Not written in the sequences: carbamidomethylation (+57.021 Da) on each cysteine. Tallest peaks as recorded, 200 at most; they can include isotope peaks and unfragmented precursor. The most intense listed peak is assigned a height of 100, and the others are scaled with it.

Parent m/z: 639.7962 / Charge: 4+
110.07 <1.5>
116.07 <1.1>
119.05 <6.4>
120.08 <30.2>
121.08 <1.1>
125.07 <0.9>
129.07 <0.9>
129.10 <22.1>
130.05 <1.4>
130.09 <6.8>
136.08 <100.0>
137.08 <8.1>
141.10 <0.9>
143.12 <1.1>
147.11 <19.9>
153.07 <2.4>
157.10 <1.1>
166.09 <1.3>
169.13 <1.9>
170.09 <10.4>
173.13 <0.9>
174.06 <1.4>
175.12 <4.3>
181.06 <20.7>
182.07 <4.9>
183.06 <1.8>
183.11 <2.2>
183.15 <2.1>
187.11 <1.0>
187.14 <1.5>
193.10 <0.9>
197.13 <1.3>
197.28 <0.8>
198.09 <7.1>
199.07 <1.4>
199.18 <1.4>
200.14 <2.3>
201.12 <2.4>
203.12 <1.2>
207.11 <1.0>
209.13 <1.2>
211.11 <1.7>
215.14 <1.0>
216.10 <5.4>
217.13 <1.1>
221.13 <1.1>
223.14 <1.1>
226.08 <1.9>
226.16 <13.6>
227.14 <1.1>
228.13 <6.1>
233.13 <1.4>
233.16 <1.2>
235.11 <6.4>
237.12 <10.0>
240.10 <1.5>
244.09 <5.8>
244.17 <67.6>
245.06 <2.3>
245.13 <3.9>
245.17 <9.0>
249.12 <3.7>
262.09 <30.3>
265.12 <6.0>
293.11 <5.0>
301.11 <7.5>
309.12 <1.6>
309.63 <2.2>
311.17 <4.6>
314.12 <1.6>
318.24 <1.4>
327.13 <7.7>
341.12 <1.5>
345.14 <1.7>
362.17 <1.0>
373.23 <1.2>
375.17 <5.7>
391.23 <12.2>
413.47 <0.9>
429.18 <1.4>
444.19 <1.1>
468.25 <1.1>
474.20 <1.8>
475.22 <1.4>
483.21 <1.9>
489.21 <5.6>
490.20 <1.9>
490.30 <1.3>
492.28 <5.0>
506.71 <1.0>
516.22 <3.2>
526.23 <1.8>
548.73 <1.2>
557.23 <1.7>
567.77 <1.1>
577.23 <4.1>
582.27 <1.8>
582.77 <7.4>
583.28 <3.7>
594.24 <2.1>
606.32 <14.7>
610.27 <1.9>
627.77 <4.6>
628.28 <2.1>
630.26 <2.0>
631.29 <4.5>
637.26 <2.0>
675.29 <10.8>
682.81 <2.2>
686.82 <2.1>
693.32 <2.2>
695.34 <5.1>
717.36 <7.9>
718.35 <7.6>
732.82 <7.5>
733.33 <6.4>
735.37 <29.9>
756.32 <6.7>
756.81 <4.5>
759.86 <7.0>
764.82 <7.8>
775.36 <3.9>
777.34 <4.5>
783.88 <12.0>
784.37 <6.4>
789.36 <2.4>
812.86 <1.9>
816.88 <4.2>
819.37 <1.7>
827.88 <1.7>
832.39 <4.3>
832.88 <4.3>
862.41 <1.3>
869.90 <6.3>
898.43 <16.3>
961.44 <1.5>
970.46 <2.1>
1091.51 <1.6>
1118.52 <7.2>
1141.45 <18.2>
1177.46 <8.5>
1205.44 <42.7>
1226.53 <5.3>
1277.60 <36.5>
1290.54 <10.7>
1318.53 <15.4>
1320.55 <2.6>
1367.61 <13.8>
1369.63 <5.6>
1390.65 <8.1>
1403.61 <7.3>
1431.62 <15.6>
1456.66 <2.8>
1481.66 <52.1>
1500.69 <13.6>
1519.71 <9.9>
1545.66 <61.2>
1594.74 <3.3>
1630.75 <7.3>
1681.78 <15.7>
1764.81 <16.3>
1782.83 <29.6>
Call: NM(ox)INEGVTYEILNLYENTFPK and a calcium ion in place of two protons (+37.947 Da), position not fixed by the fragments, 0.90
Precursor neutral mass: 2555.156 Da
Peak annotations:
120.08  F immonium
121.08  F immonium isotope
129.10  y1-H2O
130.09  y1-NH3
136.08  Y immonium
137.08  Y immonium isotope
147.11  y1
157.10  int. GV
173.13  int. VT-CO
183.11  int. VT-H2O
198.09  b2-CH4SO
200.14  int. IN-CO
201.12  int. VT
216.10  int. NT
217.13  int. FP-CO
221.13  int. TF-CO
226.08  int. NE-H2O
226.16  y2-H2O
227.14  y2-NH3
228.13  int. IN
237.12  int. TY-CO
244.09  int. NE
244.17  y2
245.06  b2-NH3
245.13  int. FP
245.17  y2 isotope
249.12  int. TF
262.09  b2
265.12  int. TY
293.11  int. YE
301.11  int. NEG
311.17  b3-CH4SO
373.23  y3-H2O
375.17  b3
391.23  y3
489.21  b4
492.28  y4
606.32  y5
717.36  y6-H2O
718.35  y6-NH3
735.37  y6
759.86  y12++
832.39  y13-H2O++
898.43  y7
1091.51  y18++
1141.45  b10-CH4SO
1177.46  a10
1205.44  b10
1290.54  a11
1318.53  b11
1367.61  b12-CH4SO
1403.61  a12
1431.62  b12
1481.66  b13-CH4SO
1500.69  y12-H2O
1545.66  b13
1594.74  b14-CH4SO
1681.78  y13
1764.81  y14-H2O
1782.83  y14

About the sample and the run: Species in the dataset: Spodoptera frugiperda and Trichoplusia ni. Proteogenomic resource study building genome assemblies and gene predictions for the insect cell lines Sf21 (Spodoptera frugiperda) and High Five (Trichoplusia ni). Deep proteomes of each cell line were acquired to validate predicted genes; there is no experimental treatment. Sample details: strain: Sf21; material: cells; extract: tryptic peptides, high pH reversed-phase prefractionated; method: MaxQuant Andromeda peak list, HCD FTMS. Proteins were cut into peptides with trypsin. Note that fragments of known charge are reported as if singly charged.